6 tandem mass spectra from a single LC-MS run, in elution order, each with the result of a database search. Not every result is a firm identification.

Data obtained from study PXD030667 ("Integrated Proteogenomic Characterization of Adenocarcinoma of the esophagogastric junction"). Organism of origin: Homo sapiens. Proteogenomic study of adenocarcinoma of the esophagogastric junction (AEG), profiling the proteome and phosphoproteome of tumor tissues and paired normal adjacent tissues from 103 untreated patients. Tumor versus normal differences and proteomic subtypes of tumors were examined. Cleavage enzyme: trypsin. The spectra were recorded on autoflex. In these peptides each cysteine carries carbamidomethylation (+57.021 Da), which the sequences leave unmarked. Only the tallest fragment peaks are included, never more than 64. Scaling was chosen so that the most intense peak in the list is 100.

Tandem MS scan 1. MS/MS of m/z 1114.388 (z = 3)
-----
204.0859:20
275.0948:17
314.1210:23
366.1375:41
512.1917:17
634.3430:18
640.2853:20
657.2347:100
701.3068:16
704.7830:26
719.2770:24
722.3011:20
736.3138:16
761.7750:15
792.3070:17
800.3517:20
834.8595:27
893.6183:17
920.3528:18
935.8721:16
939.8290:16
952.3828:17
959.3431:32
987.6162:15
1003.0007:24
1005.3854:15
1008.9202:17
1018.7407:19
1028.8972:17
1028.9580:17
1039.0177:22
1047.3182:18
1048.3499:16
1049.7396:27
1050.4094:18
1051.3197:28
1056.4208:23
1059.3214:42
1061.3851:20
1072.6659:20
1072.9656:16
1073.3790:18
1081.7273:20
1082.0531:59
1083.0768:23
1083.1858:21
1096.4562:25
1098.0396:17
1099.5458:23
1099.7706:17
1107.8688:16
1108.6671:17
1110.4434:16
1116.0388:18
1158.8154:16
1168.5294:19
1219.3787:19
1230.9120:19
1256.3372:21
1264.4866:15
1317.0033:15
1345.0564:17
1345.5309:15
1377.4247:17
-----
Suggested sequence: unassigned
Precursor neutral mass: 3340.142 Da

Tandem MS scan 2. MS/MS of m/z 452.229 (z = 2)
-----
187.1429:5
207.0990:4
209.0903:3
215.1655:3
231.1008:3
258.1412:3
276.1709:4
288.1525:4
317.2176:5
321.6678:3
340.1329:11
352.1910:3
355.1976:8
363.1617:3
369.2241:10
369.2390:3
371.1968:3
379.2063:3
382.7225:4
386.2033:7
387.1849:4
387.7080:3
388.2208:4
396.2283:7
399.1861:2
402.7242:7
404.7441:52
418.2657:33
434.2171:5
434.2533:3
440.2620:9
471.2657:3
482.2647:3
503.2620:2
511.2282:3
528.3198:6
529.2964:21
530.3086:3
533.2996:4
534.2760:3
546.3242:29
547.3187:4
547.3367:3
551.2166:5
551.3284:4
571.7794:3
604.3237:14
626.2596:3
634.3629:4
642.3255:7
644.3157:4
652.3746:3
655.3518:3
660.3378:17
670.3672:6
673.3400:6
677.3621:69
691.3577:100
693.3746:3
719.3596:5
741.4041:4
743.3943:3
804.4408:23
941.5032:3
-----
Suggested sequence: EPMQTGIK, very strong
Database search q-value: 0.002
Precursor neutral mass: 902.443 Da
Ion assignments:
-----
187.1429:5 = unassigned
207.0990:4 = unassigned
209.0903:3 = b2-H2O
215.1655:3 = unassigned
231.1008:3 = unassigned
258.1412:3 = unassigned
276.1709:4 = unassigned
288.1525:4 = unassigned
317.2176:5 = y3
321.6678:3 = unassigned
340.1329:11 = b3-H2O
352.1910:3 = unassigned
355.1976:8 = unassigned
363.1617:3 = unassigned
369.2241:10 = unassigned
369.2390:3 = unassigned
371.1968:3 = unassigned
379.2063:3 = unassigned
382.7225:4 = unassigned
386.2033:7 = unassigned
387.1849:4 = unassigned
387.7080:3 = y7++
388.2208:4 = unassigned
396.2283:7 = unassigned
399.1861:2 = unassigned
402.7242:7 = unassigned
404.7441:52 = unassigned
418.2657:33 = y4
434.2171:5 = unassigned
434.2533:3 = unassigned
440.2620:9 = unassigned
471.2657:3 = unassigned
482.2647:3 = unassigned
503.2620:2 = unassigned
511.2282:3 = unassigned
528.3198:6 = unassigned
529.2964:21 = y5-NH3
530.3086:3 = unassigned
533.2996:4 = unassigned
534.2760:3 = unassigned
546.3242:29 = y5
547.3187:4 = unassigned
547.3367:3 = unassigned
551.2166:5 = unassigned
551.3284:4 = unassigned
571.7794:3 = unassigned
604.3237:14 = unassigned
626.2596:3 = b6-H2O
634.3629:4 = unassigned
642.3255:7 = unassigned
644.3157:4 = unassigned
652.3746:3 = unassigned
655.3518:3 = unassigned
660.3378:17 = y6-NH3
670.3672:6 = unassigned
673.3400:6 = unassigned
677.3621:69 = y6
691.3577:100 = unassigned
693.3746:3 = unassigned
719.3596:5 = unassigned
741.4041:4 = unassigned
743.3943:3 = unassigned
804.4408:23 = unassigned
941.5032:3 = unassigned
-----

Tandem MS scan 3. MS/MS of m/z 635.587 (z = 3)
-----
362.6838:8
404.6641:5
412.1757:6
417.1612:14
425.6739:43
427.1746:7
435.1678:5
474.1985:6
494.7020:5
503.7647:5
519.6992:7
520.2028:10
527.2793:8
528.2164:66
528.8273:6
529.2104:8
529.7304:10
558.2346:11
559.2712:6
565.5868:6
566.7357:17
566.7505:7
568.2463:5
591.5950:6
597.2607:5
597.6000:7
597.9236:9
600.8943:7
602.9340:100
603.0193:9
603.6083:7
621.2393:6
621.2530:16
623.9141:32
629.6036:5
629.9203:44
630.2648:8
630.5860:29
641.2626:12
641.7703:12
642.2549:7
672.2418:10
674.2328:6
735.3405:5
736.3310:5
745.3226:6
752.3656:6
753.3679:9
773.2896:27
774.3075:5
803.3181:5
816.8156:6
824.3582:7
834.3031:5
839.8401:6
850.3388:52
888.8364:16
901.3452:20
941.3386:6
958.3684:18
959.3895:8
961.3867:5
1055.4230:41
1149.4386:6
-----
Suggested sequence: unassigned
Precursor neutral mass: 1903.739 Da

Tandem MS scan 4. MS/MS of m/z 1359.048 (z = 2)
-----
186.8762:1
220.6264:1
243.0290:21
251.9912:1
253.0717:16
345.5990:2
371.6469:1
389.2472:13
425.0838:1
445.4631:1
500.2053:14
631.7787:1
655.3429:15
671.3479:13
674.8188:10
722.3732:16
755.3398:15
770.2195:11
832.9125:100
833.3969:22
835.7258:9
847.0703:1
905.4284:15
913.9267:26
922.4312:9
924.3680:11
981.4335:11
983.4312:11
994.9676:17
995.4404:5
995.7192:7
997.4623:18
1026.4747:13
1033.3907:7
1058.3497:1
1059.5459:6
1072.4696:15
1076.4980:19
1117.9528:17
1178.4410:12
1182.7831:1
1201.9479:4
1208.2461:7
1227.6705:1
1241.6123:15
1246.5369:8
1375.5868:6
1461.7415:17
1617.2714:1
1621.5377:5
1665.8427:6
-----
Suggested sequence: unknown
Precursor neutral mass: 2716.081 Da

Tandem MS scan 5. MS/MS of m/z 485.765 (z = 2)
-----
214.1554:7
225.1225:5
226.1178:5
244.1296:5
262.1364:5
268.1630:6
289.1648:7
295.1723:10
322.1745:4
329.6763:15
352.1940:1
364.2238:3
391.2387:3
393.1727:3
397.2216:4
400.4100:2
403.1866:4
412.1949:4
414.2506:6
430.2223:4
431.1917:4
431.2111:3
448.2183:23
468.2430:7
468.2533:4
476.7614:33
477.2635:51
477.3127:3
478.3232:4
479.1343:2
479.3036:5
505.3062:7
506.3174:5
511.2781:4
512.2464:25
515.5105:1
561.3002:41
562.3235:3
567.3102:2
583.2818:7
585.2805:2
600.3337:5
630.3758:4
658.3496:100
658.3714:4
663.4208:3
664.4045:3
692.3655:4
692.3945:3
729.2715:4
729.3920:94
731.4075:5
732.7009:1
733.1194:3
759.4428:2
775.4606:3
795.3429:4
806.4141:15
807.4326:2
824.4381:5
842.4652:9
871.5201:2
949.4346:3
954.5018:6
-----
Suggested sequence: QLAPIWDK, very strong
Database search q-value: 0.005
Precursor neutral mass: 969.515 Da
Ion assignments:
-----
214.1554:7 = a2
225.1225:5 = b2-NH3
226.1178:5 = unassigned
244.1296:5 = y2-H2O
262.1364:5 = y2
268.1630:6 = unassigned
289.1648:7 = unassigned
295.1723:10 = b3-H2O
322.1745:4 = unassigned
329.6763:15 = y5++
352.1940:1 = unassigned
364.2238:3 = unassigned
391.2387:3 = unassigned
393.1727:3 = unassigned
397.2216:4 = int. PIW
400.4100:2 = unassigned
403.1866:4 = unassigned
412.1949:4 = unassigned
414.2506:6 = unassigned
430.2223:4 = unassigned
431.1917:4 = y3-NH3
431.2111:3 = unassigned
448.2183:23 = y3
468.2430:7 = unassigned
468.2533:4 = unassigned
476.7614:33 = precursor-H2O++
477.2635:51 = precursor-NH3++
477.3127:3 = unassigned
478.3232:4 = unassigned
479.1343:2 = unassigned
479.3036:5 = unassigned
505.3062:7 = b5-H2O
506.3174:5 = unassigned
511.2781:4 = unassigned
512.2464:25 = int. PIWD
515.5105:1 = unassigned
561.3002:41 = y4
562.3235:3 = unassigned
567.3102:2 = unassigned
583.2818:7 = unassigned
585.2805:2 = unassigned
600.3337:5 = unassigned
630.3758:4 = unassigned
658.3496:100 = y5
658.3714:4 = unassigned
663.4208:3 = unassigned
664.4045:3 = unassigned
692.3655:4 = b6-NH3
692.3945:3 = unassigned
729.2715:4 = unassigned
729.3920:94 = y6
731.4075:5 = unassigned
732.7009:1 = unassigned
733.1194:3 = unassigned
759.4428:2 = unassigned
775.4606:3 = unassigned
795.3429:4 = unassigned
806.4141:15 = b7-H2O
807.4326:2 = unassigned
824.4381:5 = b7
842.4652:9 = y7
871.5201:2 = unassigned
949.4346:3 = unassigned
954.5018:6 = unassigned
-----

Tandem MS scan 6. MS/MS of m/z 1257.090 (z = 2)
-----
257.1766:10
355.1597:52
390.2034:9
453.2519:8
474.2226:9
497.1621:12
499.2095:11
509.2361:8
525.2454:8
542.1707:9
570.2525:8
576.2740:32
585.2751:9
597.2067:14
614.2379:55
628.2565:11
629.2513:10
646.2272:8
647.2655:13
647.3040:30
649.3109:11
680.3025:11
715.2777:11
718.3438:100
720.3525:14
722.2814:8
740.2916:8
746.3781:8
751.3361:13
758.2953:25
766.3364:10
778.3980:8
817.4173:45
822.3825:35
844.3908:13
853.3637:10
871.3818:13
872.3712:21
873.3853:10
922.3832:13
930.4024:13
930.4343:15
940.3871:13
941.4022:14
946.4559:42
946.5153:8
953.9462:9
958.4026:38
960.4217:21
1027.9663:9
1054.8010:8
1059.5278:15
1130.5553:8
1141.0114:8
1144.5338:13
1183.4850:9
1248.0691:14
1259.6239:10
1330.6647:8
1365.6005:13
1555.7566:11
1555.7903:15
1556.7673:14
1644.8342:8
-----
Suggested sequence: not identified
Precursor neutral mass: 2512.165 Da